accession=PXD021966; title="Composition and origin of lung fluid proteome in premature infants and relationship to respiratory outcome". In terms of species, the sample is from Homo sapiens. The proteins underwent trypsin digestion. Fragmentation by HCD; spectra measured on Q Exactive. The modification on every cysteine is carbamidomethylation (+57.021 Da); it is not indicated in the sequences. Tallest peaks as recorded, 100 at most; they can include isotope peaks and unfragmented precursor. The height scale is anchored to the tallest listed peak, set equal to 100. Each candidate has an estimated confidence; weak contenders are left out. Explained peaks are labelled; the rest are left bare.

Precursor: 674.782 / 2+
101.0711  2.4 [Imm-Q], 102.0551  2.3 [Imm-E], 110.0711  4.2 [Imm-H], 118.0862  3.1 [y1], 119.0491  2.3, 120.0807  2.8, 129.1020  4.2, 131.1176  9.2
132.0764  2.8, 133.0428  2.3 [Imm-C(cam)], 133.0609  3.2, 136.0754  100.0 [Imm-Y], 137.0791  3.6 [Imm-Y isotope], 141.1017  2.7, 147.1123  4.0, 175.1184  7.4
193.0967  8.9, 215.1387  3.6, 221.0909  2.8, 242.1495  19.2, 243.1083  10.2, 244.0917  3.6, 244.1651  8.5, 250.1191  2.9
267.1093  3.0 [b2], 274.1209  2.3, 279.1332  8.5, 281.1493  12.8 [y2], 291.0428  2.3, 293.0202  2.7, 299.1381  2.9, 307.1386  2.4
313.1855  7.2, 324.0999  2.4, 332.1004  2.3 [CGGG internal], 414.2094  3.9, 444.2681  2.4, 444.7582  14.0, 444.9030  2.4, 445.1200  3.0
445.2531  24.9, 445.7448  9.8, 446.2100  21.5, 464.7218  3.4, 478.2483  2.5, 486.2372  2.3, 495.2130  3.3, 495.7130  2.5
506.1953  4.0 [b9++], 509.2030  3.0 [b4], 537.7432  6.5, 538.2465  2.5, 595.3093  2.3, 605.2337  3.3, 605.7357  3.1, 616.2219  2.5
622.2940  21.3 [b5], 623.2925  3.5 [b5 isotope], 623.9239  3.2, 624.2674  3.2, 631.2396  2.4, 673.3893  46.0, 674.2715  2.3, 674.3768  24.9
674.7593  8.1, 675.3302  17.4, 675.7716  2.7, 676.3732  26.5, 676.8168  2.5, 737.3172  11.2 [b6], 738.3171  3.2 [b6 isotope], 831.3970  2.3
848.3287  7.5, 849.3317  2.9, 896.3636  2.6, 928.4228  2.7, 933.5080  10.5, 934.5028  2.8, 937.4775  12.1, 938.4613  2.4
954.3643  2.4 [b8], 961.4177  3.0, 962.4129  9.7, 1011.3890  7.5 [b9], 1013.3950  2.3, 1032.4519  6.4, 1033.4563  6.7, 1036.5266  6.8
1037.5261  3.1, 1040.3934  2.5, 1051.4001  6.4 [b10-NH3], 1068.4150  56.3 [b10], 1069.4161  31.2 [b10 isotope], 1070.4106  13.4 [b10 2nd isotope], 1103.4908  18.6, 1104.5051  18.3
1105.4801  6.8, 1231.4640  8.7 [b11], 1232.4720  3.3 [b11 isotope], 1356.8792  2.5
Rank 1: HEQNIDCGGGYV
Probability correct: 0.99
Modified residues: only the fixed ones
Monoisotopic mass: 1347.5514 Da
Share of listed intensity explained: 38%
Bond coverage: 8 of 11
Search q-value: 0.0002
Organism: Homo sapiens
Cleavage: one end was not made by the enzyme
Residues the ladder does not order: H1-E2, Q3-N4, C7-G8